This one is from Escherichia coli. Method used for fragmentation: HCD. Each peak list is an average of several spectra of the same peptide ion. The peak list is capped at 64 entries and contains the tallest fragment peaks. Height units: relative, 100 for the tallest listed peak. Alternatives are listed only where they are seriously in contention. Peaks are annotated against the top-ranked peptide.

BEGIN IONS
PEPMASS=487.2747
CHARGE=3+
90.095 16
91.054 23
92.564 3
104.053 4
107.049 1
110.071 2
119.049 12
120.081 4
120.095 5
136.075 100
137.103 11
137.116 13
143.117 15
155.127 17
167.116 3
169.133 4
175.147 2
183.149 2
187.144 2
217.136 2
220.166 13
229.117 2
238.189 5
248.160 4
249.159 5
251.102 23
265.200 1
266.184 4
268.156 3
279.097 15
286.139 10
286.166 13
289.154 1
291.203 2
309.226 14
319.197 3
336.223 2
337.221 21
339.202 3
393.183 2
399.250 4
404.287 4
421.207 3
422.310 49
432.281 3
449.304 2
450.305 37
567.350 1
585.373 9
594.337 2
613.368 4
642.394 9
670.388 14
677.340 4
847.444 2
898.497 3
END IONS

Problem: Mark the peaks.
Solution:
ion	m/z
y1	155.127
y2	286.166
y3	399.250
y5	677.340
y7	847.444
b2	266.184
b3	337.221
b4	450.305
b5	613.368
b6	670.388
b8	898.497
y1-H2O	137.116
y2-H2O	268.156
b2-NH3	249.159
a2	238.189
a3	309.226
a4	422.310
a5	585.373
a6	642.394
internal-ID	229.117
internal-DY-CO	251.102
internal-DY	279.097
internal-GID	286.139
imm(M)	104.053
imm(Y)	136.075

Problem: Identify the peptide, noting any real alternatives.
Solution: {"R(+10)VALYGIDYLMK(+8)": "99%"}

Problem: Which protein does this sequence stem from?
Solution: Formate acetyltransferase 1 (pflB, P09373), residues 184 to 195.

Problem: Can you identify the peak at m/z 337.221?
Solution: The annotation at m/z 337.221 is b3, which stands for the first 3 residues (RVA), charge 1+.

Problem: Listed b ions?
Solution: b2, b3, b4, b5, b6 and b8.